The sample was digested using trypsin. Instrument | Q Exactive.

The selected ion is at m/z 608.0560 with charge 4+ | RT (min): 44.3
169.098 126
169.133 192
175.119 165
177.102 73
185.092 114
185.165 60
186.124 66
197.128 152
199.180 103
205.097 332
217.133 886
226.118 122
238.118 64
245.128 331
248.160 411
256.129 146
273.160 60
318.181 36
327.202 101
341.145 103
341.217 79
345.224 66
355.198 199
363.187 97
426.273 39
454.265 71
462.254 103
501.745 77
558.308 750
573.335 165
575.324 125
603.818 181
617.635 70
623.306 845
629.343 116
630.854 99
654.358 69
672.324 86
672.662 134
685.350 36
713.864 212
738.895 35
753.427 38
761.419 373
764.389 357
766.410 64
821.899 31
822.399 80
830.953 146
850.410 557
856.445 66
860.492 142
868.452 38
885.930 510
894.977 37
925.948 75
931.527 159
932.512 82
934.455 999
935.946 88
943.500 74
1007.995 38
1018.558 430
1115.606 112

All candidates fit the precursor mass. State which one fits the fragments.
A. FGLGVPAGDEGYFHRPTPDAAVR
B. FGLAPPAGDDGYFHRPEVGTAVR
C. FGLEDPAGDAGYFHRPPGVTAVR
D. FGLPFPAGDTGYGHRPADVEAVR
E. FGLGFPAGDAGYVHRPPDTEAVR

Select D (FGLPFPAGDTGYGHRPADVEAVR).

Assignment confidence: near certain
Assigned peaks: 169.098 is PA internal | 175.119 is y1 | 177.102 is a2 | 205.097 is b2 | 217.133 is PF-CO internal | 226.118 is PAG internal | 245.128 is PF internal | 318.181 is b3 | 341.145 is PAGD internal | 345.224 is y3 | 573.335 is y5 | 603.818 is y11²⁺ | 623.306 is y18³⁺ | 672.324 is y19³⁺ | 672.662 is y19³⁺ M+1 | 685.350 is y12²⁺ | 713.864 is y13²⁺ | 764.389 is y14²⁺ | 821.899 is y15²⁺ | 850.410 is y16²⁺ | 856.445 is y8 | 885.930 is y17²⁺ | 925.948 is y18-NH3²⁺ | 934.455 is y18²⁺ | 1007.995 is y19²⁺
Likely also present: VPSAVWIVDTK, 2+, precursor 607.84. Ions: 197.128 is b2 | 248.160 is y2 | 355.198 is b4 | 363.187 is y3 | 454.265 is b5 | 462.254 is y4 | 753.427 is b7 | 761.419 is y6 | 860.492 is y7 | 931.527 is y8 | 1018.558 is y9 | 1115.606 is y10